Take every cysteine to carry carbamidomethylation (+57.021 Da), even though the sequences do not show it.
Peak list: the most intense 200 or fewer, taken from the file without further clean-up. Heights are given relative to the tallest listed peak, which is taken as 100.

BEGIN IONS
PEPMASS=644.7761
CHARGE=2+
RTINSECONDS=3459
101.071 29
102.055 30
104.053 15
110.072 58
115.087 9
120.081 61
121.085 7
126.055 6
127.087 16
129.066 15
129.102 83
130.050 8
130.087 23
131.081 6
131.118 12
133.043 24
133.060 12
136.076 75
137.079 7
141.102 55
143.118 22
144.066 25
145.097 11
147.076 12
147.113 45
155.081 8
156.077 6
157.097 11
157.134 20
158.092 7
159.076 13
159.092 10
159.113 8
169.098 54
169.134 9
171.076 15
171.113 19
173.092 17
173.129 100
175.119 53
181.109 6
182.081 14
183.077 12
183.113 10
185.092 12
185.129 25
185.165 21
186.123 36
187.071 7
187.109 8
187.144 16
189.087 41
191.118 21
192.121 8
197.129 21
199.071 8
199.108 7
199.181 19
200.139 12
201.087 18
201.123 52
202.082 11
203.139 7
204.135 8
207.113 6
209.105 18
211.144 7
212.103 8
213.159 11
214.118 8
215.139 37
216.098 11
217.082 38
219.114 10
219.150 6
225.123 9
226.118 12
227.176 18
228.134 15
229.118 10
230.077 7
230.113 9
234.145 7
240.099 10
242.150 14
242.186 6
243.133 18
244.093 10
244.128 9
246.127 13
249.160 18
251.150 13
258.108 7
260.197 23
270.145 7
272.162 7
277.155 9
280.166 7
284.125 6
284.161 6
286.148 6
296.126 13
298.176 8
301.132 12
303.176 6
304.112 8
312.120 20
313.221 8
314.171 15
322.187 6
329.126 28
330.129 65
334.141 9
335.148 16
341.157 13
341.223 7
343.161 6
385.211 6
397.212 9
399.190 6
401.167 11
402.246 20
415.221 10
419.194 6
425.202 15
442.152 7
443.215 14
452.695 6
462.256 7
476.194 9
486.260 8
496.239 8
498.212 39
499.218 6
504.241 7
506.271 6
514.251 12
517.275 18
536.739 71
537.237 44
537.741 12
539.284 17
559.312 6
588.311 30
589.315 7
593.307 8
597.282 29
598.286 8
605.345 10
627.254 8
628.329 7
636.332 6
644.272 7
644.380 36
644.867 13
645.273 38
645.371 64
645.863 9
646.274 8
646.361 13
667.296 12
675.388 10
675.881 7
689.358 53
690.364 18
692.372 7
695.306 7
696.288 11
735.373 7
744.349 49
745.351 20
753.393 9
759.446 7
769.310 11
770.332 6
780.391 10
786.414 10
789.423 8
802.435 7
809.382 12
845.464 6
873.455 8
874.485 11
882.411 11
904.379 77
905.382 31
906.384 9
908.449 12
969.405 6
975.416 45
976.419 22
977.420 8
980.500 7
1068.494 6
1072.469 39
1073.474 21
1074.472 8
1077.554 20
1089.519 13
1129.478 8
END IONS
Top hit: DTPACFVYCR, 99%
Explained intensity: 27%
Backbone bonds with an ion: 8 of 9
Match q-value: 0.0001
Protein: Rhodanese-like protein (GL50803_006752, A0A644F3A6)
Location: 65-74
Organism: Giardia intestinalis
Identified fragments: y6 (904.379), Imm-Y (136.076), y8^2+ (536.739), Imm-F (120.081), y1 (175.119), y5 (744.349), y7 (975.416), y8^2+ 13C (537.237), a2 (189.087), y3 (498.212), y8 (1072.469), b2 (217.082), y6 13C (905.382), y4 (597.282), PAC internal (329.126), Imm-C(cam) (133.043), y7 13C (976.419), y8 13C (1073.474), y5 13C (745.351), y2 (335.148), b3-H2O (296.126), y8^2+ 13C2 (537.741), PACF internal (476.194), y6 13C2 (906.384), b2-H2O (199.071), y8 13C2 (1074.472), y4 13C (598.286), y7 13C2 (977.420), Imm-F 13C (121.085), TPA internal (270.145), Imm-Y 13C (137.079), y1-NH3 (158.092), y6^2+ (452.695), y3 13C (499.218)

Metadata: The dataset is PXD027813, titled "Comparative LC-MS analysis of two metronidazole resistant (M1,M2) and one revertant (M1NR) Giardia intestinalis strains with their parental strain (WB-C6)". The origin of the sample is Giardia lamblia ATCC 50803. Recorded for this sample: material: trophozoite cells; medium: TYI-S-33; strain: WB-C6; genotype: parental, metronidazole sensitive. Proteolytic enzyme: trypsin. The instrument was Q Exactive Plus, and the fragmentation method was HCD.